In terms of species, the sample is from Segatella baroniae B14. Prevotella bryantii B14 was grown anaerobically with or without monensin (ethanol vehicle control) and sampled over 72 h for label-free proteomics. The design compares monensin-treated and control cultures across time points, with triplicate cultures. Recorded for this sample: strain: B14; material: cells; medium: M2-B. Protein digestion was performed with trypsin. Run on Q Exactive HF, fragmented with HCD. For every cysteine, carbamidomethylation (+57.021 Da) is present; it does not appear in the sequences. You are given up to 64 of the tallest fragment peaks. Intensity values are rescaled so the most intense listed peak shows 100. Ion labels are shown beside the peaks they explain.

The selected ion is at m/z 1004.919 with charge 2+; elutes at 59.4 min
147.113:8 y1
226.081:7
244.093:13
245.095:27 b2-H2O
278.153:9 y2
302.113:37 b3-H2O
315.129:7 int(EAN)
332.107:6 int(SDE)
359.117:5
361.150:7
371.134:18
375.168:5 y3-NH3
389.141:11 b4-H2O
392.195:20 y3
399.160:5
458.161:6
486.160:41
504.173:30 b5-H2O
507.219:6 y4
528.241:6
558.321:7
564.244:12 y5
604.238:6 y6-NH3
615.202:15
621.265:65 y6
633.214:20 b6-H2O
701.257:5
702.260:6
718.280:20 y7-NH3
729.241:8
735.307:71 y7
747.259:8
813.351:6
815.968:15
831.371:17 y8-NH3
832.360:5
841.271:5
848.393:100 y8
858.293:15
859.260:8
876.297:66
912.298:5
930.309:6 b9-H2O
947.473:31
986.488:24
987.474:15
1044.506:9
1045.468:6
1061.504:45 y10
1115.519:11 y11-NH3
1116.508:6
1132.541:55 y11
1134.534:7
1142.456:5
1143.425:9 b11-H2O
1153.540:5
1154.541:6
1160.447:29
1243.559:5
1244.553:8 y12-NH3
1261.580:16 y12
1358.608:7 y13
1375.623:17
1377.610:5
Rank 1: FDGSDEN[-17.0265]EANVLNGGDNMK (confidence 40%) or another sequence or form (confidence 60%)